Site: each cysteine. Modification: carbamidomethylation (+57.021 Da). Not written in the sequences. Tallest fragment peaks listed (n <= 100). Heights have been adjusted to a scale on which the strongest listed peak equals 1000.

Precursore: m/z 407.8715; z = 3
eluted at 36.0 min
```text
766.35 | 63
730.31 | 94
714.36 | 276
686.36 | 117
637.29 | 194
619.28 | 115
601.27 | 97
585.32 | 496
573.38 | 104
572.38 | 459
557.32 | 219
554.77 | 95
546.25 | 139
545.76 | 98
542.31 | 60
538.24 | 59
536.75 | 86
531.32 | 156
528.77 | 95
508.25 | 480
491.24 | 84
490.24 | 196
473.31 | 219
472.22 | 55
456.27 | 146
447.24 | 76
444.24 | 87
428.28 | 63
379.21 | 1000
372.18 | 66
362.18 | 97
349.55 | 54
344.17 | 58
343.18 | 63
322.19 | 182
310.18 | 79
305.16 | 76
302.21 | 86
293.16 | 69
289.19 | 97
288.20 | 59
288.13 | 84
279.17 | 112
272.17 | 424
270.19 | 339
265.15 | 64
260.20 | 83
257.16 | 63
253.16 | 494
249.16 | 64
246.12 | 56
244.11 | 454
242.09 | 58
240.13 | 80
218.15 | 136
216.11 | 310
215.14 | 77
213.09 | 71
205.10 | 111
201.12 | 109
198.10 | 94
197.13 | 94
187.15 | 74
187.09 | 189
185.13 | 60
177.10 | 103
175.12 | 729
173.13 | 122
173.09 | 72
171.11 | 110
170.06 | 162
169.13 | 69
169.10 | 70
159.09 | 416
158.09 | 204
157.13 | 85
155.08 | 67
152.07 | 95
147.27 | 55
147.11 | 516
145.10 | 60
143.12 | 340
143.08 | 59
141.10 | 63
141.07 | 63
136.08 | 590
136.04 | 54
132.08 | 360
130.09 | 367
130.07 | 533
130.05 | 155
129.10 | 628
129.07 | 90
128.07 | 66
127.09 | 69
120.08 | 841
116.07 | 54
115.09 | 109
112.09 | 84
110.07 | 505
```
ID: LRWEEEGFR
Confidence: very strong
Not ruled out: none in contention
PTMs: none
Chemical formula: C55H80N16O16
Error: -0.9 ppm
Cleavages seen: 8 of 8
Species: Mus musculus
Order not fixed by the main ion series: none
Marked peaks: 112.09 [Imm-R-NH3], 120.08 [Imm-F], 127.09 [b2-NH3++], 158.09 [y1-NH3], 159.09 [Imm-W], 175.12 [y1], 253.16 [b2-NH3], 270.19 [b2], 293.16 [b4++], 305.16 [y2-NH3], 322.19 [y2], 362.18 [y3-NH3], 379.21 [y3], 428.28 [a3], 456.27 [b3], 490.24 [y4-H2O], 508.25 [y4], 545.76 [y8-H2O++], 546.25 [y8-NH3++], 554.77 [y8++], 557.32 [a4], 585.32 [b4], 601.27 [RWEE internal], 619.28 [y5-H2O], 637.29 [y5], 686.36 [a5], 714.36 [b5]

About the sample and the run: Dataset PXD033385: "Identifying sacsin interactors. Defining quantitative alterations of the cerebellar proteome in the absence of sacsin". The study covers Homo sapiens and Mus musculus. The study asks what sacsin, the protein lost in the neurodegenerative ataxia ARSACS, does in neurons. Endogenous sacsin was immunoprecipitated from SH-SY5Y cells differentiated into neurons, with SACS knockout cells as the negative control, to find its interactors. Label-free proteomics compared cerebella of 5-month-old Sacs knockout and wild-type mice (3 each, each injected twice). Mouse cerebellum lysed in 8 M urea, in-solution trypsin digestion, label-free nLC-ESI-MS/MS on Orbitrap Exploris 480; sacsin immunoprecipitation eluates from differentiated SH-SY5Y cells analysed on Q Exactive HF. Sample details: strain: C57BL/6; material: cerebellum; genotype: Sacs knockout; extract: whole tissue lysate (8 M urea); method: Orbitrap Exploris 480. Proteolysis was carried out with trypsin. Fragmented by HCD.